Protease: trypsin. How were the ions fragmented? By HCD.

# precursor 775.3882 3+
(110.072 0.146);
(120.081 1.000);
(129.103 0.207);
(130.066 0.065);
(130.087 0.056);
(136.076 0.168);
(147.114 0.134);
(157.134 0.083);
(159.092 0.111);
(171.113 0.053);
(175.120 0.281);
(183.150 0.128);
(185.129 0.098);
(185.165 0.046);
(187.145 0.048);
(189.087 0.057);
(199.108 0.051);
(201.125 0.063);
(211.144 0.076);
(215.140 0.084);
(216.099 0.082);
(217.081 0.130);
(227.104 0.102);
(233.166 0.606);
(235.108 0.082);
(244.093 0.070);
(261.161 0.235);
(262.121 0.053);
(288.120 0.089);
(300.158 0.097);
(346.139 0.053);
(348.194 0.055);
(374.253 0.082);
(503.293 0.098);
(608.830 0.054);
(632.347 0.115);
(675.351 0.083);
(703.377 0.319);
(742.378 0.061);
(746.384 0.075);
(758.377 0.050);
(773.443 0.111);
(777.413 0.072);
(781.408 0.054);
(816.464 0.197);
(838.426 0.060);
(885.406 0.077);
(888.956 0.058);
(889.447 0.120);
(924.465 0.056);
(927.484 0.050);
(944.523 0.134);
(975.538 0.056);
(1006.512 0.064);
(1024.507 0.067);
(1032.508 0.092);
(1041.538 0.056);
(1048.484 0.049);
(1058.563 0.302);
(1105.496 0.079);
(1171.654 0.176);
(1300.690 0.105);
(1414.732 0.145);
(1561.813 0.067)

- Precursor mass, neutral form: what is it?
  The expression (m/z − 1.00728) × 3 evaluates to 2323.143 Da.

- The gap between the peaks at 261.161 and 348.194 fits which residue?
  A gap of 87.033 fits serine (S), residue mass 87.032.

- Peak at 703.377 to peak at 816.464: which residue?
  The distance between the peaks is 113.087, which fits the residue mass of leucine or isoleucine (L/I), 113.084.

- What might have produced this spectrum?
  * LFSEATNFNELNQLAEEAKR, 99%

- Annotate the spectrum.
  120.081 imm(F), 233.166 a2, 703.377 y6, 1058.563 y9, 175.120 y1, 261.161 b2, 816.464 y7, 1171.654 y10, 1414.732 y12, 944.523 y8, 632.347 y5, 1300.690 y11, 185.129 internal-LA, 503.293 y4, 1032.508 y18^2, 288.120 internal-SEA, 157.134 internal-LA-28, 216.099 internal-TN, 235.108 internal-FS, 374.253 y3, 244.093 internal-NE, 1561.813 y13, 838.426 y14^2, 888.956 y15^2, 924.465 y16^2, 1041.538 y9-17, 348.194 b3, 781.408 y13^2, 262.121 internal-NF, 927.484 y8-17

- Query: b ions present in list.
  b2 and b3.

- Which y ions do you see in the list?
  y1, y3, y4, y5, y6, y7, y8, y9, y10, y11, y12, y13, y14, y15, y16 and y18.